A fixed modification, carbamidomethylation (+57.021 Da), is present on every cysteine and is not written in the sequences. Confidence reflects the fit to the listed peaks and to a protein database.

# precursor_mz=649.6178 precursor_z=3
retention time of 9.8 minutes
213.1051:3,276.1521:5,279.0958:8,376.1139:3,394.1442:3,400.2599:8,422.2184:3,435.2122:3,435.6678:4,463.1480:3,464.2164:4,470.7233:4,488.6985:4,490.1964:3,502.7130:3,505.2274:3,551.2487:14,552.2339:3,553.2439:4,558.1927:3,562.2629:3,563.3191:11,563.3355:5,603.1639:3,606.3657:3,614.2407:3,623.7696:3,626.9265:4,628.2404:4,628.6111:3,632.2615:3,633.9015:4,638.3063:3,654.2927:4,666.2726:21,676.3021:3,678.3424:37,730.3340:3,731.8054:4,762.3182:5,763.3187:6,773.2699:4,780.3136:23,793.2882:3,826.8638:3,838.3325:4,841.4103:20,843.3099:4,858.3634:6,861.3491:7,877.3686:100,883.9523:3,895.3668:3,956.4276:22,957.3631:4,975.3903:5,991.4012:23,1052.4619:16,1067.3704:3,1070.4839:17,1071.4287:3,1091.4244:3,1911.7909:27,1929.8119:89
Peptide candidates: {"KVTAYDYDNPNDSGMEK": "99%"}
Mods: none | Calculated mass: 1945.8364 Da | Precursor mass error: -2.5 ppm | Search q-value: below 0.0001 | From protein: Vacuole transporter chaperone complex subunit 5 (VTC5, P38966) | Order not fixed by the main ion series: K1-A4, G14-M15, E16-K17
Peaks accounted for: 877.3686: y8; 678.3424: b6; 991.4012: y9; 780.3136: y7; 956.4276: b8; 666.2726: y6; 841.4103: b7; 1070.4839: b9; 1052.4619: b9-H2O; 551.2487: y5; 563.3191: b5; 400.2599: b4; 279.0958: int YD; 276.1521: y2; 762.3182: y7-H2O; 464.2164: y4

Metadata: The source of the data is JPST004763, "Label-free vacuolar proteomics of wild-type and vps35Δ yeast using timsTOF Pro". Organism of origin: Saccharomyces cerevisiae. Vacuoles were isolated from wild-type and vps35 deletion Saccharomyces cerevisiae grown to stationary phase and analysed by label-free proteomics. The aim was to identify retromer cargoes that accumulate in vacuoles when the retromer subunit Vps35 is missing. Conditions of this sample: strain: BY4741; material: isolated vacuoles; genotype: vps35 deletion; time: stationary phase. Proteolytic enzyme: trypsin. MS used: timsTOF Pro.